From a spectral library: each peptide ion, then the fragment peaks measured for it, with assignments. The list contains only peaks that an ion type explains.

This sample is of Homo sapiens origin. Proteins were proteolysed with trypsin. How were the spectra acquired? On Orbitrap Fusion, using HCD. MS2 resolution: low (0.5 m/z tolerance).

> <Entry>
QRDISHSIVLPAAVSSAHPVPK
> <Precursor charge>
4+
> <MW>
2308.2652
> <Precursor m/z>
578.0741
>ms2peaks
129.1[383] [y1-H2O+]; 147.1[191] [y1+]; 227.2[155] [y2-NH3+]; 244.1[466] [y2+]; 355.2[195] [y11+++]
368.3[110] [y7++]; 369.3[217] [b6++]; 412.8[480] [b7++]; 440.3[262] [y4+]; 469.3[452] [b8++]
485.3[239] [a4+]; 497.0[237] [y10++ or b14+++]; 518.9[999] [b9++]; 575.5[834] [b10++]; 659.5[460] [b12++]
695.0[553] [b13++]; 735.4[273] [y7+]; 822.4[581] [y8+]; 823.4[332] [y8+ M+1]; 921.6[184] [y9+]
922.5[97] [y9+ M+1]; 1036.6[77] [b9+]; 1037.6[50] [b9+ M+1]; 1063.6[50] [y11+]; 1132.6[50] [b10-NH3+]
1149.6[181] [b10+]; 1150.6[86] [b10+ M+1]; 1160.6[95] [y12+]
Est. probability: 0.99

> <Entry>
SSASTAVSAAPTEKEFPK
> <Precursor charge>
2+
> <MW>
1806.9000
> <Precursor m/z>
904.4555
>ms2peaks
147.1[87] [y1+ or a2+]; 175.0[192] [b2+]; 228.1[174] [b3-H2O+]; 244.1[442] [y2+]; 246.0[110] [b3+]
416.2[202] [b5-H2O+]; 487.2[441] [b6-H2O+]; 505.1[248] [b6+]; 586.3[180] [b7-H2O+]; 604.3[142] [b7+]
648.4[100] [y5+]; 691.3[221] [b8+]; 744.3[121] [b9-H2O+]; 781.9[148] [y15++]; 895.6[465] [precursor-H2O++]
975.4[976] [y8+]; 976.4[457] [y8+ M+1]; 1046.5[502] [y9+]; 1047.5[315] [y9+ M+1]; 1117.5[444] [y10+]
1118.5[291] [y10+ M+1]; 1204.5[999] [y11+]; 1205.5[800] [y11+ M+1]; 1303.6[594] [y12+]; 1304.6[466] [y12+ M+1]
1374.7[150] [y13+]; 1375.7[117] [y13+ M+1]; 1564.7[132] [b16+]; 1565.7[125] [b16+ M+1]
Est. probability: 0.99

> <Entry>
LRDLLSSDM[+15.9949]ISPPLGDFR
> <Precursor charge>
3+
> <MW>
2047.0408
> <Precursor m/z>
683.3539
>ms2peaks
120.2[497] [imm(F)]; 157.1[177] [y1-H2O+]; 175.1[194] [y1+]; 322.1[374] [y2+]; 352.8[139] [y6++]
401.4[561] [y7++]; 450.9[165] [b8++]; 480.3[104] [b4-H2O+]; 492.3[227] [y9-H2O++]; 524.4[147] [b9++]
607.3[143] [y5+]; 611.4[226] [b5+]; 624.6[109] [b11++]; 698.4[157] [b6+]; 704.3[306] [y6+]
801.4[999] [y7+]; 802.4[436] [y7+ M+1]; 888.5[447] [y8+]; 900.5[261] [b8+]; 901.4[159] [b8+ M+1]
1001.6[99] [y9+]; 1047.5[352] [b9+]; 1048.4[140] [b9+ M+1]; 1247.6[124] [b11+]
Est. probability: 0.99